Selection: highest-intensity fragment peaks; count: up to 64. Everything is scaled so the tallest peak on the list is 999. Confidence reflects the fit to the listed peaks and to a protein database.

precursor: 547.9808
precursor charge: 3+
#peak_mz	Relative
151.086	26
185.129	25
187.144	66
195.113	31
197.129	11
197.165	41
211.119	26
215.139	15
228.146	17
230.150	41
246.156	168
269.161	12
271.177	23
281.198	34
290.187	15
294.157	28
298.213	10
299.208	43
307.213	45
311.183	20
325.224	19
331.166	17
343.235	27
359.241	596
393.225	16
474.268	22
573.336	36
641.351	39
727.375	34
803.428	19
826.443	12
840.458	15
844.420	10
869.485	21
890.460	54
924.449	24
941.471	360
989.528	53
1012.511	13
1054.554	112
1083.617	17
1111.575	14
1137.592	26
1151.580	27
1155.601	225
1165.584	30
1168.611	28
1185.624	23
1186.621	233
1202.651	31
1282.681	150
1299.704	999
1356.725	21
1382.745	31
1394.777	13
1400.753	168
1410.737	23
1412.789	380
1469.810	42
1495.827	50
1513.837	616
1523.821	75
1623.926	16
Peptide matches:
#1 KTIPGRVSTEVDARL (prob. 0.99)
Mass error: -0.2 ppm
Bonds covered: 10 of 14
Protein match: Transaldolase (tald-1, Q966C7)
Protein positions: 86-100
Protein's organism: Caenorhabditis elegans
Observed mass: 1640.921 Da
Matched peaks:
ion	m/z
y3 +ARL	359.241
y4 +D	474.268
y5 +V	573.336
y7 +TE	803.428
y8 +S	890.460
y9 +V	989.528
y11 +GR	1202.651
y12 +P	1299.704
y13 +I	1412.789
y14 +T	1513.837
b2 +KT	230.150
b3 +I	343.235
y2-NH3	271.177
y11-NH3	1185.624
y12-NH3	1282.681
y12-H2O^2+	641.351
y13-H2O	1394.777
y14-H2O	1495.827
b3-H2O	325.224
internal TI-CO	187.144
internal TI-H2O	197.129
internal TI	215.139
internal AR	228.146
internal PGR	311.183

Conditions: The sample under study is from Caenorhabditis elegans. Sample details: strain: syp-4::ha(ie29); gfp::cosa-1(meIs8); genotype: HA-tagged SYP-4, GFP-tagged COSA-1; material: meiotic nuclei from germline; time: young adult (48 hours after L1); medium: peptone-enriched nematode growth medium with E. coli OP50; treatment: bait: anti-HA antibody (SYP-4::HA); extract: anti-HA immunoprecipitation, in-gel digestion. Proteins were proteolysed with chymotrypsin.